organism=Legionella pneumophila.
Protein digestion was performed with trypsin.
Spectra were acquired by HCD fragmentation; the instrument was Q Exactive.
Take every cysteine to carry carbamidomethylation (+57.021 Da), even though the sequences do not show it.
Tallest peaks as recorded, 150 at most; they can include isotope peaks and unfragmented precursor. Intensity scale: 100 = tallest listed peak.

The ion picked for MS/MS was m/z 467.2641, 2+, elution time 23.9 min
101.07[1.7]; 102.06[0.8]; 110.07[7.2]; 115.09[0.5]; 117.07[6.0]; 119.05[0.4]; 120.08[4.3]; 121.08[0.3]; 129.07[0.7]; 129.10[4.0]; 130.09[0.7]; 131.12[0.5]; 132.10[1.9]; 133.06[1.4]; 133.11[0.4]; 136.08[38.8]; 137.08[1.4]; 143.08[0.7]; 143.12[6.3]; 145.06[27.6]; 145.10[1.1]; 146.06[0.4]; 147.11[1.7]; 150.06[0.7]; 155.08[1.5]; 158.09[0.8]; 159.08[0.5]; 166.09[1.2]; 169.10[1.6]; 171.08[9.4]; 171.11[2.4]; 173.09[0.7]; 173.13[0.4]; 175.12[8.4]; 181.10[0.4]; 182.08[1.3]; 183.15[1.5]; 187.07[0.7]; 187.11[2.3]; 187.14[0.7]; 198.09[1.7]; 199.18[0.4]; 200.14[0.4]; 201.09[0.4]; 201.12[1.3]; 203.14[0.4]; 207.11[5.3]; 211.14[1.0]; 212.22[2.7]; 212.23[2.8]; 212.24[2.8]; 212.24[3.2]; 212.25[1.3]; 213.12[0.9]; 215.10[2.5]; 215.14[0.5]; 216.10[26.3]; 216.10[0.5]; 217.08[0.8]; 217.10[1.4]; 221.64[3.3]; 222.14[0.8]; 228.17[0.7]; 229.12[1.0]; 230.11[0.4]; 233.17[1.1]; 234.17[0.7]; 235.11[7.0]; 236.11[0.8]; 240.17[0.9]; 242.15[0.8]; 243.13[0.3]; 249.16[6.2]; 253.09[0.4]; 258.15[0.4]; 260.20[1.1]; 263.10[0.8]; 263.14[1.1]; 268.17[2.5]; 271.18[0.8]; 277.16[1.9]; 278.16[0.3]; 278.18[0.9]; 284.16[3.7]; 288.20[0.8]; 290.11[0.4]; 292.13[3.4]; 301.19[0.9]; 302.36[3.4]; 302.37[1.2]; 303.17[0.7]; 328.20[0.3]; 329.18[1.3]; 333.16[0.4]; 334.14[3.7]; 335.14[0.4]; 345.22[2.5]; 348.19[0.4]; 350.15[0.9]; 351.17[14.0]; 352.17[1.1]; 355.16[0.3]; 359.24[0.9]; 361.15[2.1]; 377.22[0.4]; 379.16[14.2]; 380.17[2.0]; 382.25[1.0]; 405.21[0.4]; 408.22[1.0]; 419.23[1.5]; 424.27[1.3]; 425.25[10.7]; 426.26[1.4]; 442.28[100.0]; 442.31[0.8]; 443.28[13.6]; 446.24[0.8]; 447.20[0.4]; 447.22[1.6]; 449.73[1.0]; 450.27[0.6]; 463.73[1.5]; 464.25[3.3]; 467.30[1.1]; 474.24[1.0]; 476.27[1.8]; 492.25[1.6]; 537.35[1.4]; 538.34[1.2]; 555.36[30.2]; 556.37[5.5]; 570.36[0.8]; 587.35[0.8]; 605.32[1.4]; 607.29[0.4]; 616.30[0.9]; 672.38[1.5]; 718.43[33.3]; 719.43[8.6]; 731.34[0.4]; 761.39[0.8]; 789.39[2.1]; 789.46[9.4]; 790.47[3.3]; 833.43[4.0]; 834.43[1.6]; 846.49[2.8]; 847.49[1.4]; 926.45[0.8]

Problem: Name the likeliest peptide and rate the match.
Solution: SGAYIPGIR [99%]

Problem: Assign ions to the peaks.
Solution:
y4	442.28
Imm-Y	136.08
y6	718.43
y5	555.36
b2	145.06
b3	216.10
b4	379.16
a4	351.17
y4 iso1	443.28
y4-NH3	425.25
y7	789.46
y6 iso1	719.43
y1	175.12
AY internal	235.11
GI-CO internal	143.12
YI-CO internal	249.16
a2	117.07
y5 iso1	556.37
AY-CO internal	207.11
GAY internal	292.13
y4++	221.64
y7 iso1	790.47
a5	464.25
y8	846.49
IPG internal	268.17
y3	345.22
GI internal	171.11
b4-H2O	361.15
b4 iso1	380.17
YI internal	277.16
b3-H2O	198.09
GA-CO internal	101.07
b5	492.25
IP-CO internal	183.15
PG internal	155.08
Imm-Y iso1	137.08
y4-NH3 iso1	426.26
b3 iso1	217.10
y8 iso1	847.49
y4-H2O	424.27
y5-NH3	538.34
a4 iso1	352.17
IP internal	211.14
b5-H2O	474.24
y5++	278.18
AY internal iso1	236.11
y1-NH3	158.09
y2-NH3	271.18
y2	288.20
y4++ iso1	222.14
GA internal	129.07
AYI internal	348.19
b2 iso1	146.06
GAYI internal	405.21
YI internal iso1	278.16
y3-NH3	328.20

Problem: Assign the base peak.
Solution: For m/z 442.28, the assignment is y4: the last 4 residues (PGIR), charge 1+.